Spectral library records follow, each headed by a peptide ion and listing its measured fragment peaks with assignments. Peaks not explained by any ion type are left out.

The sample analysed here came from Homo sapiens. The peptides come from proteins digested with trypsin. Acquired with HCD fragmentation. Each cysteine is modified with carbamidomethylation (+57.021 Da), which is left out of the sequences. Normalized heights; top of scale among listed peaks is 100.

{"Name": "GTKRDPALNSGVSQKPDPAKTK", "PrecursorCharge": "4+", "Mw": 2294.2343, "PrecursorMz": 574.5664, "msms": {"129.10": [100, "y1-H2O"],"544.35": [33, "y5"],"279.65": [20, "b5^2+"],"756.43": [19, "y7"],"420.24": [18, "b8^2+"],"558.30": [16, "b5"],"248.16": [14, "y2"],"363.70": [14, "b7^2+"],"570.31": [11, "precursor-NH3^4+"],"728.89": [11, "y14^2+"],"671.87": [10, "y13^2+"],"378.72": [10, "y7^2+"],"169.10": [9, "PA internal"],"147.11": [9, "y1"],"628.35": [9, "y12^2+"],"570.56": [8, "precursor-NH3^4+ isotope"],"550.31": [8, "y10^2+"],"213.09": [8, "DP internal"],"216.10": [8, "SQ internal"],"297.19": [7, "PAK internal"],"131.08": [7, "a2"],"477.26": [7, "b9^2+"],"130.09": [7, "y1-NH3"],"141.10": [6, "PA-CO internal"],"726.39": [6, "b7"],"598.82": [6, "b12^2+"],"202.08": [6, "NS internal"],"354.69": [5, "b7-H2O^2+"],"159.08": [5, "b2"],"570.07": [5, "precursor-H2O^4+"],"579.99": [5, "y17^3+"],"230.15": [5, "y2-H2O"],"549.29": [5, "b11^2+"],"839.47": [5, "b8"],"411.24": [4, "b8-H2O^2+"],"468.75": [4, "b9-NH3^2+"],"101.07": [4, "Q immonium"],"259.10": [4, "NSG internal"],"706.37": [4, "b14^2+"],"584.64": [4, "b17^3+"],"520.78": [4, "b10^2+"],"642.34": [4, "b13^2+"],"785.43": [3, "y15^2+"],"398.24": [3, "PAKT internal"],"376.26": [3, "y3"],"185.09": [3, "DP-CO internal"],"526.34": [3, "y5-H2O"],"344.19": [3, "SQK internal"]}}
Certainty: firm, 99%

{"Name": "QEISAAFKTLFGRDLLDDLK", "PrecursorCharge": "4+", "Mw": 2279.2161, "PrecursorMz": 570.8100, "msms": {"260.20": [100, "y2"],"129.10": [80, "y1-H2O"],"637.35": [71, "y17^3+"],"566.56": [59, "precursor-NH3^4+"],"703.39": [59, "y12^2+"],"566.31": [41, "precursor-H2O^4+"],"147.11": [37, "y1"],"582.29": [29, "b6-H2O"],"230.11": [24, "a2"],"120.08": [24, "F immonium"],"675.05": [22, "y18^3+"],"585.00": [22, "y15^3+ isotope"],"767.44": [20, "y13^2+"],"840.97": [19, "y14^2+"],"608.35": [18, "y16^3+"],"596.83": [18, "y10^2+ isotope"],"130.09": [17, "y1-NH3"],"201.12": [17, "IS internal"],"241.08": [17, "b2-NH3"],"375.22": [16, "y3"],"240.10": [16, "b2-H2O"],"584.66": [16, "y15^3+"],"596.32": [14, "y10^2+"],"729.36": [14, "b7-H2O"],"479.75": [13, "b9-H2O^2+"],"876.99": [12, "y15^2+ isotope"],"956.03": [12, "y17^2+ isotope"],"242.19": [12, "y2-H2O"],"652.87": [12, "y11^2+"],"159.08": [11, "SA internal"],"511.25": [11, "b5-H2O"],"876.49": [10, "y15^2+"],"276.17": [9, "FK internal"],"694.39": [6, "y12-H2O^2+"],"955.53": [6, "y17^2+"],"258.11": [5, "b2"]}}
Certainty: firm, 99%

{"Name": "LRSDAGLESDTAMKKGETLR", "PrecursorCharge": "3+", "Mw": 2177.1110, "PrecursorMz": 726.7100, "msms": {"721.04": [100, "precursor-NH3^3+"],"567.82": [92, "y10^2+"],"575.31": [88, "y5"],"703.41": [63, "y6"],"802.41": [55, "b15^2+"],"1044.50": [51, "b10"],"720.71": [49, "precursor-H2O^3+"],"175.12": [38, "y1"],"1347.62": [33, "b13"],"1216.58": [20, "b12"],"831.51": [20, "y7"],"853.94": [19, "y16^2+"],"895.45": [19, "b17^2+"],"668.85": [18, "y12^2+"],"842.44": [18, "b8"],"416.26": [18, "y7^2+"],"481.78": [17, "y8^2+"],"472.25": [16, "b4"],"1033.59": [15, "y9"],"1002.51": [15, "b19^2+"],"517.30": [14, "y9^2+"],"962.54": [14, "y8"],"608.79": [12, "b12^2+"],"1145.54": [12, "b11"],"713.40": [11, "b7"],"253.17": [11, "b2-NH3"],"260.14": [11, "MK internal"],"104.05": [10, "M immonium"],"112.09": [10, "R-NH3 immonium"],"257.20": [9, "KK internal"]}}
Certainty: firm, 99%